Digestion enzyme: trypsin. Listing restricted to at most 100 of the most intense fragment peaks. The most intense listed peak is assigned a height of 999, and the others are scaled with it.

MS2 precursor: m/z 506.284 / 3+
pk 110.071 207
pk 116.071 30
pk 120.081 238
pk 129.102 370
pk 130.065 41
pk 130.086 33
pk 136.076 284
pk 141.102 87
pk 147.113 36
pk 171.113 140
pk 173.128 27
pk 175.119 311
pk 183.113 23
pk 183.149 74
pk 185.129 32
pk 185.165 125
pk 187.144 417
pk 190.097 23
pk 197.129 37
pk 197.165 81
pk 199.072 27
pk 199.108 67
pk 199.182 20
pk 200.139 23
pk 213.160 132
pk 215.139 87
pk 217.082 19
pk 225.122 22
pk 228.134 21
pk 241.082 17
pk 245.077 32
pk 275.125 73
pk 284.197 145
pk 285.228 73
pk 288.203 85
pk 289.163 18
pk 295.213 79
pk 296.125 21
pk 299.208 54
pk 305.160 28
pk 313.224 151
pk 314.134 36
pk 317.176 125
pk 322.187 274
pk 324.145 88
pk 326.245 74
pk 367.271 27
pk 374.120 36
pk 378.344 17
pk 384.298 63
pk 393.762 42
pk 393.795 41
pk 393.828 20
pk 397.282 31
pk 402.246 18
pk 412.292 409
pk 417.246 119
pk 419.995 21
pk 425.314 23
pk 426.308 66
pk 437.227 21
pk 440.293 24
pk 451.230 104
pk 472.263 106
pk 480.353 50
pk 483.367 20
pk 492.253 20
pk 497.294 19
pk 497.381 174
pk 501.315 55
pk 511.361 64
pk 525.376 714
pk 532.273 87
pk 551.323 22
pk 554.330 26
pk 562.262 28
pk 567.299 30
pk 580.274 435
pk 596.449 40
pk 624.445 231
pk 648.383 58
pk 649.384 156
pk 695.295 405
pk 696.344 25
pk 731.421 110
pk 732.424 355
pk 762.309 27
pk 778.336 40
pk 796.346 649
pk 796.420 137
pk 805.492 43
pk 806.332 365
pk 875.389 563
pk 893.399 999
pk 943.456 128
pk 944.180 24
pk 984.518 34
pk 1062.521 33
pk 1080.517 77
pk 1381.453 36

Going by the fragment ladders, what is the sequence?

Given a precursor m/z of 506.284 and a charge of 3+, the neutral mass equals 1515.830 Da.

The y-ion series, read from the C-terminus, with a start of 19.018 (water plus a proton):
y1 175.119: +156.101 = R
y2 322.187: +147.068 = F
y3 451.230: +129.043 = E
y4 580.274: +129.044 = E
y5 695.295: +115.021 = D
y6 796.346: +101.051 = T
y7 893.399: +97.053 = P
Gap from the last y ion to MH+: 623.44 = residues not identified by this step

With a proton (1.007) as the starting point, the b ladder from the N-terminus reads:
b2 200.139: +199.132 = possibly A + K
b3 313.224: +113.085 = L/I
b4 412.292: +99.068 = V
b5 525.376: +113.084 = L/I
b6 624.445: +99.069 = V

That gives (199.132 Da)LVLVPTDEEFR; these steps do not settle the rest. I and L are not distinguished.

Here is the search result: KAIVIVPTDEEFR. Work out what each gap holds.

KA accounts for the 199.132 gap (calc. 199.132).
The whole peptide comes to 1515.830 Da, against 1515.830 measured.

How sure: 99%
Peaks accounted for: 120.081 F immonium, 171.113 PT-CO internal, 175.119 y1, 183.113 b2-NH3, 185.129 AI internal, 185.165 IV-CO internal, 197.129 VP internal, 199.072 TD-H2O internal, 199.108 PT internal, 200.139 b2, 213.160 IV internal, 217.082 TD internal, 245.077 DE internal, 284.197 AIV internal, 285.228 a3, 295.213 b3-H2O, 296.125 PTD-H2O internal, 305.160 y2-NH3, 313.224 b3, 314.134 PTD internal, 322.187 y2, 326.245 IVI internal, 374.120 DEE internal, 384.298 a4, 397.282 AIVI internal, 412.292 b4, 425.314 IVIV internal, 451.230 y3, 497.381 a5, 525.376 b5, 562.262 y4-H2O, 580.274 y4, 596.449 a6, 624.445 b6, 695.295 y5, 778.336 y6-H2O, 796.346 y6, 875.389 y7-H2O, 893.399 y7